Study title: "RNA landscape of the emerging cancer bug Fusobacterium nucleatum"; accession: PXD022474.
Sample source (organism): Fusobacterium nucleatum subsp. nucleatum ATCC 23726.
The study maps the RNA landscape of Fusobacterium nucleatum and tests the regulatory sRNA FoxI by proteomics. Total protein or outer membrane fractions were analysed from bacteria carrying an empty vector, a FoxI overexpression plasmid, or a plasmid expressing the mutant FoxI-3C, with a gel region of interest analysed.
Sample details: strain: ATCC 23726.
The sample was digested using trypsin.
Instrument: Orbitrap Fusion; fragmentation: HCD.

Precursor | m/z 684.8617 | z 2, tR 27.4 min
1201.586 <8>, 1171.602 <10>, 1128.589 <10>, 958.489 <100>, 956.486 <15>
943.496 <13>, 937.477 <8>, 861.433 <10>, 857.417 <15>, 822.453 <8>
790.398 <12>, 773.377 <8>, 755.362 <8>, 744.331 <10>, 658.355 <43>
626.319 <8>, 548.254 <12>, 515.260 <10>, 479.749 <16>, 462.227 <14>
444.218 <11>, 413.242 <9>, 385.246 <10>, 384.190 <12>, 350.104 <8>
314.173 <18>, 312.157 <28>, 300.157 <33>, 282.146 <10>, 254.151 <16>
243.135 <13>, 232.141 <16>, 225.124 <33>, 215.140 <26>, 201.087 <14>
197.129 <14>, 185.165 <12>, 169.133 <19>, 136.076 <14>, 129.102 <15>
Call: AELVVINDAPN[Deamidated]GR
Confidence: almost certain, 98%
Alternative assignments: nothing close
Chemical formula: C58H97N17O21
Calculated monoisotopic mass: 1367.7045 Da
Error: +3.2 ppm
Backbone bonds with an ion: 8 of 12
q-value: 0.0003
Protein's organism: Fusobacterium nucleatum
Precursor neutral mass: 1367.709 Da
Stretches of unproven order: A1-E2, N7-D8, P10-N11, G12-R13
Matched peaks:
314.173 b3
232.141 y2
956.486 y9
857.417 y8
201.087 b2
444.218 y4
385.246 a4
515.260 y5
744.331 y7
413.242 b4